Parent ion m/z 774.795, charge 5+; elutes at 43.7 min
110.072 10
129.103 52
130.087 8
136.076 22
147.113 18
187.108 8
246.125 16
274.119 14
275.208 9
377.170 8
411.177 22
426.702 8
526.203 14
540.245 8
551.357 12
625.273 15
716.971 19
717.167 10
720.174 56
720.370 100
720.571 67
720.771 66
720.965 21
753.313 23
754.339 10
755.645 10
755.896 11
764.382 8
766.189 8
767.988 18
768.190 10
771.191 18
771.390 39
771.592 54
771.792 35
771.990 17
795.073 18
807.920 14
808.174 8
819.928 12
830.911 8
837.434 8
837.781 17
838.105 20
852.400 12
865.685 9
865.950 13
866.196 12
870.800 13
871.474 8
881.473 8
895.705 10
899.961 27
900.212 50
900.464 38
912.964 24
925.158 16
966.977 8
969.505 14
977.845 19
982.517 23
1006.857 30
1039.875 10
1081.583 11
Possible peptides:
  SWHDVQVSSAYVKTSEKLGEWNEKVTQSDLYKK [0.99]
Modified residues: none
Elemental formula: C173H265N45O56
Theoretical neutral mass: 3868.9272 Da
Bonds covered: 20 of 32
Protein match: Tumor protein D54 (TPD52L2, O43399)
Position in protein: 96-128
Organism: Homo sapiens
Observed mass: 3868.939 Da
Order not fixed by the main ion series: S1-W2, S9-A10, T14-K17, G19-E20, W21-K24, Q27-D29, L30-Y31
Peak labels: 110.07 [Imm-H]; 129.10 [y1-18]; 130.09 [y1-17]; 136.08 [Imm-Y]; 147.11 [y1]; 246.13 [a2]; 274.12 [b2]; 275.21 [y2]; 377.17 [b6^2]; 411.18 [b3]; 426.70 [b7^2]; 526.20 [b4]; 540.25 [b10-18^2]; 551.36 [y4]; 625.27 [b5]; 720.17 [y31^5]; 720.37 [y31^5 iso1]; 720.57 [y31^5 iso2]; 720.77 [y31^5 iso3]; 771.19 [prec-18^5]; 771.39 [prec-17^5]; 771.59 [prec-17^5 iso1]; 771.79 [prec-17^5 iso2]; 771.99 [prec-17^5 iso3]; 795.07 [y20^3]; 819.93 [y13^2]; 837.78 [y21^3]; 852.40 [b7]; 870.80 [y22^3]; 881.47 [y7]; 912.96 [y15^2]; 925.16 [y23^3]; 966.98 [b17^2]; 969.51 [y16^2]; 977.85 [y25^3]; 982.52 [y8]; 1006.86 [y26^3]; 1039.88 [y27^3]; 1081.58 [y9]

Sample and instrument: This sample is of Homo sapiens origin. Digested with trypsin. Fragment ions were generated by HCD.